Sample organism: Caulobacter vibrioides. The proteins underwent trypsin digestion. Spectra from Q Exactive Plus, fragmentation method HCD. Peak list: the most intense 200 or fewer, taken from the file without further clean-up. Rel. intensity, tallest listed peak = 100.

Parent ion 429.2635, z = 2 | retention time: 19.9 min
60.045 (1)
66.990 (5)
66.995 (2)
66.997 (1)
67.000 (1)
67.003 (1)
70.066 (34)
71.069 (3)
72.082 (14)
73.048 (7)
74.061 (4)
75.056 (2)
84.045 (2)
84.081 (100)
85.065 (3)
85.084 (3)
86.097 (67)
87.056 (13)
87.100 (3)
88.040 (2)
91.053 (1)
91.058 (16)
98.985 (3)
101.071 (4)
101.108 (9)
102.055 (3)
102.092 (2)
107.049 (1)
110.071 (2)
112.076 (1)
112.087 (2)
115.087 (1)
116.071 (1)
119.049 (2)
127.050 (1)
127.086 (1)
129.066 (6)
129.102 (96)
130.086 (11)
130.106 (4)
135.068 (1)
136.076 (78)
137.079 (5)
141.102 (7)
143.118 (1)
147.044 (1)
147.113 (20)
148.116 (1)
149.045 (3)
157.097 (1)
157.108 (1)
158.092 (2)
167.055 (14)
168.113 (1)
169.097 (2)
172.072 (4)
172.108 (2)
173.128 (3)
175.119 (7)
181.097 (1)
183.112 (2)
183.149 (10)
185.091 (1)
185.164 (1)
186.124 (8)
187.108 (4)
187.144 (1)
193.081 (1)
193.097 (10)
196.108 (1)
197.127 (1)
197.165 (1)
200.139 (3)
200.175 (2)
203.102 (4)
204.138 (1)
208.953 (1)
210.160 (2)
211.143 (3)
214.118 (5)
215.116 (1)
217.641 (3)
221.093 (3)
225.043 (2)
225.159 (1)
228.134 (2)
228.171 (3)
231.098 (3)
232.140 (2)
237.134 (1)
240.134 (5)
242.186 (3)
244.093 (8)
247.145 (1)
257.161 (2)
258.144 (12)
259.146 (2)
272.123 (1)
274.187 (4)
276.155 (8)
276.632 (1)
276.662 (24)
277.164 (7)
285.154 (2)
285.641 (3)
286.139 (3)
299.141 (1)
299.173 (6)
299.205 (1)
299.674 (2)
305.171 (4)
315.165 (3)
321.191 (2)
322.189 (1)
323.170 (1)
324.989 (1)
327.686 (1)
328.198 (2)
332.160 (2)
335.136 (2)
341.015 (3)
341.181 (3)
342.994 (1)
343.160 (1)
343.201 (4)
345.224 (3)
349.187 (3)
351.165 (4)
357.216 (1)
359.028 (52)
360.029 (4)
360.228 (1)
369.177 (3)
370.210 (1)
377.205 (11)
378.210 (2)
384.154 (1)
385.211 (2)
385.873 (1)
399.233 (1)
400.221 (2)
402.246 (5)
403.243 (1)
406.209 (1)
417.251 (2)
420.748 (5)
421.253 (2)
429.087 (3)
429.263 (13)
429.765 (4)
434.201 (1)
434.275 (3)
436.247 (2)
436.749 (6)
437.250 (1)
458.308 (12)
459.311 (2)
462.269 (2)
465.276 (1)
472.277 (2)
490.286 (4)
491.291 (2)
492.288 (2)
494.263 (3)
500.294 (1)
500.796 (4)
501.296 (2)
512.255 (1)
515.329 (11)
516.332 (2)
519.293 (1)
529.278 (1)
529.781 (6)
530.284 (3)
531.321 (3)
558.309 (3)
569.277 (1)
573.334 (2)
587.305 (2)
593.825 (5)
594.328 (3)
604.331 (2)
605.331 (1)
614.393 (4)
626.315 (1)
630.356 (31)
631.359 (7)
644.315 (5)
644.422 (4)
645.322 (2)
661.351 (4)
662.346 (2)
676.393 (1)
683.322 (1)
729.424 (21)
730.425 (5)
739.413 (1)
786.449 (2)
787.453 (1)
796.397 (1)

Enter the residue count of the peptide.
The peptide has 8 residues.

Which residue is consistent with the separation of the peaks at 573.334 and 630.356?
Between the peaks lies a gap of 57.022, matching glycine (G), for which the residue mass is 57.021.

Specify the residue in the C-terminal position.
Arginine [R].

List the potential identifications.
KVGDILGR
Confidence: secure

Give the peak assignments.
175.119 → y1 +R
232.140 → y2 +G
345.224 → y3 +L
458.308 → y4 +I
573.334 → y5 +D
630.356 → y6 +G
729.424 → y7 +V
228.171 → b2 +KV
400.221 → b4 +GD
157.108 → y1-H2O
158.092 → y1-NH3
215.116 → y2-NH3
328.198 → y3-NH3
210.160 → b2-H2O
211.143 → b2-NH3
101.108 → a1
200.175 → a2
420.748 → prec-NH3 2+
429.263 → prec 2+
72.082 → immonium V
84.081 → immonium K-NH3
86.097 → immonium L/I
88.040 → immonium D
112.087 → immonium R-NH3
85.084 → immonium K-NH3 iso1
87.100 → immonium L/I iso1
421.253 → prec-NH3 2+ iso1
429.765 → prec 2+ iso1
459.311 → y4 iso1
631.359 → y6 iso1
730.425 → y7 iso1

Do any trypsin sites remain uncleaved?
The chain stayed uncut after K1, which makes 1.